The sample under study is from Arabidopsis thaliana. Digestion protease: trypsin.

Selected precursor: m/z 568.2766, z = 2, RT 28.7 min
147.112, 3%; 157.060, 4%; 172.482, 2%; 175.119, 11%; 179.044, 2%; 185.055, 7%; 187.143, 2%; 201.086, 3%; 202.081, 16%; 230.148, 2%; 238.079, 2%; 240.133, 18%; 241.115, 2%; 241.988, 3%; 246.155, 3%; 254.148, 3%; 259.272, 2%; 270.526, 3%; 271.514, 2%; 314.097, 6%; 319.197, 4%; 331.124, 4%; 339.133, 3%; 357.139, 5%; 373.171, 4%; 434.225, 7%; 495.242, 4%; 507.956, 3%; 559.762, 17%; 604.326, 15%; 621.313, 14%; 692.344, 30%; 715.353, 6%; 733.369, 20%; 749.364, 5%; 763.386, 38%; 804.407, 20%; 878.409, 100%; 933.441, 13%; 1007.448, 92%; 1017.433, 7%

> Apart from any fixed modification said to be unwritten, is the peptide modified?
No, none.

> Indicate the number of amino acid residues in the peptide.
It contains 10 residues.

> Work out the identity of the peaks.
175.12 → y1+
230.15 → a2+
240.13 → b2-H2O+
241.12 → b2-NH3+
246.16 → y2+
373.17 → b3+
559.76 → prec-NH3++
621.31 → y5+
692.34 → y6+
763.39 → y7+
878.41 → y8+
1007.45 → y9+

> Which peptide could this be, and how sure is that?
KEDAANNFAR - secure, 99%

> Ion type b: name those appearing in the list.
b3.

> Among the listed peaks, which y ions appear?
y1, y2, y5, y6, y7, y8 and y9.